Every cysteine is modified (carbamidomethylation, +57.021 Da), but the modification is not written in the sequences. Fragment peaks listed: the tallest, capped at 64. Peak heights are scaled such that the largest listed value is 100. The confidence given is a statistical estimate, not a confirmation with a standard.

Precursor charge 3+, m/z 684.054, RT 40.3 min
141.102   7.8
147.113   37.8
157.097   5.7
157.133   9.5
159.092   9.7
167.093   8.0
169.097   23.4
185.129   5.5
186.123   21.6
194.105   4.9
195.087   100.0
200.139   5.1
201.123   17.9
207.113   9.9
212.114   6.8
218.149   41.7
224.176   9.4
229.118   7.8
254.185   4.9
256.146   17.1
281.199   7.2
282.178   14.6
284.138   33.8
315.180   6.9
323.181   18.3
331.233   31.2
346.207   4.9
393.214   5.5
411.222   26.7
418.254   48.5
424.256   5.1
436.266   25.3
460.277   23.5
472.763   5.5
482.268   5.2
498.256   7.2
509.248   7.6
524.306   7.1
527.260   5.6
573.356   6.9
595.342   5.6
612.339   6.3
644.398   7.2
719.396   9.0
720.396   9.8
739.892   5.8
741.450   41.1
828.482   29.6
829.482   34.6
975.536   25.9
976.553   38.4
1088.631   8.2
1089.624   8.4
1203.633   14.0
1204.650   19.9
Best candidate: HGKLPWKDLFSPAIELAK, secure
Modified residues: none
Monoisotopic mass: 2049.1411 Da
Intensity explained: 81%
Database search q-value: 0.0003
Order taken from the database: H1-G2, P5-W6
Marked peaks: 195.087 [b2]; 418.254 [b4-18]; 218.149 [y2]; 741.450 [y7]; 147.113 [y1]; 829.482 [b7-18]; 284.138 [PW internal]; 331.233 [y3]; 828.482 [y8]; 411.222 [PAIE internal]; 975.536 [y9]; 436.266 [b4]; 460.277 [y4]; 169.097 [PA internal]; 186.123 [GK internal]; 1204.650 [b10-18]; 323.181 [b3]; 201.123 [y2-17]; 256.146 [PW-28 internal]; 159.092 [immonium W]; 157.133 [AI-28 internal]; 719.396 [b6]; 1088.631 [y10]; 167.093 [a2]; 141.102 [PA-28 internal]; 229.118 [DL internal]; 644.398 [y6]; 524.306 [PAIEL internal]; 315.180 [WK internal]; 573.356 [y5]; 527.260 [PWKD internal]; 595.342 [PAIELA internal]; 185.129 [AI internal]; 472.763 [b8-18^2]; 200.139 [y2-18]; 424.256 [b7^2]

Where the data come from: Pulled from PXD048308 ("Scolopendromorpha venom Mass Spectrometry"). Recorded for this sample: organism: Hemiscolopendra marginata; material: whole venom; extract: tryptic digest with spiked E. coli protein standards. Proteins were digested with trypsin. For these measurements the instrument was Q Exactive HF.